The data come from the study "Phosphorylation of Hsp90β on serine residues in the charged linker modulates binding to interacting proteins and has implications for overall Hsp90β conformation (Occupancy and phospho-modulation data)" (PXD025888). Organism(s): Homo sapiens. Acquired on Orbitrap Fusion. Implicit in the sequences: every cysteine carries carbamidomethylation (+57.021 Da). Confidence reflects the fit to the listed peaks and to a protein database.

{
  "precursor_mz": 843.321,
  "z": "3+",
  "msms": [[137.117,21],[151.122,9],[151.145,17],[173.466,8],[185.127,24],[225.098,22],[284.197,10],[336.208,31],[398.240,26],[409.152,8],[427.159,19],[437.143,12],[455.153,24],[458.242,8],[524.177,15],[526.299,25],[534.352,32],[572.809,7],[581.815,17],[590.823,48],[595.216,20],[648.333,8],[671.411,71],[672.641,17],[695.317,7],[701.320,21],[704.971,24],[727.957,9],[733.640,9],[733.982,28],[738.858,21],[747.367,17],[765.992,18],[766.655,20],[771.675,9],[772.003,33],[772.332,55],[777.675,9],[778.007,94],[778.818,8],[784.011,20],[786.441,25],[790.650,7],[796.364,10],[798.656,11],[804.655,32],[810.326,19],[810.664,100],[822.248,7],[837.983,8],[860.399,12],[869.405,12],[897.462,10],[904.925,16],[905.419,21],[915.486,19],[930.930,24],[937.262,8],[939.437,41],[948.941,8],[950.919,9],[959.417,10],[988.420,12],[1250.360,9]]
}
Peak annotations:
mz,ion
185.127,y1 +R[Label:13C(6)15N(4)]
284.197,y2 +V
398.240,y3 +N
534.352,y4 +K[Label:13C(6)15N(2)]
671.411,y5 +H
336.208,y5^2
786.441,y6 +D
915.486,y7 +E
458.242,y7^2
526.299,y8^2 +K[Label:13C(6)15N(2)]
590.823,y9^2 +E
648.333,y10^2 +D
796.364,y12^2 +S[Phospho]E
455.153,b4
822.248,b7 +S[Phospho]AE
937.262,b8 +D
897.462,y7-18
581.815,y9-18^2
747.367,y12-98^2
869.405,y14-98^2
904.925,y15-98^2
988.420,y16-98^2
437.143,b4-18
524.177,b5-98
595.216,b6-98
1250.360,b11-98
427.159,a4
810.664,prec-98^3
225.098,internal SH
905.419,y15-98^2 iso1
Peptide: DDSHS[Phospho]AEDS[Phospho]EDEK[Label:13C(6)15N(2)]EDHK[Label:13C(6)15N(2)]NVR[Label:13C(6)15N(4)], probability 0.95
Chemical formula: C73[13C]18H142N22[15N]8O49P2 | Monoisotopic mass: 2526.9384 Da | Bond coverage: 13 of 19 | Source protein: Nuclear ubiquitous casein and cyclin-dependent kinase substrate 1 (NUCKS1, Q9H1E3) | Species: Homo sapiens | Order not fixed by the main ion series: D1-H4, S5-E7, S9-E10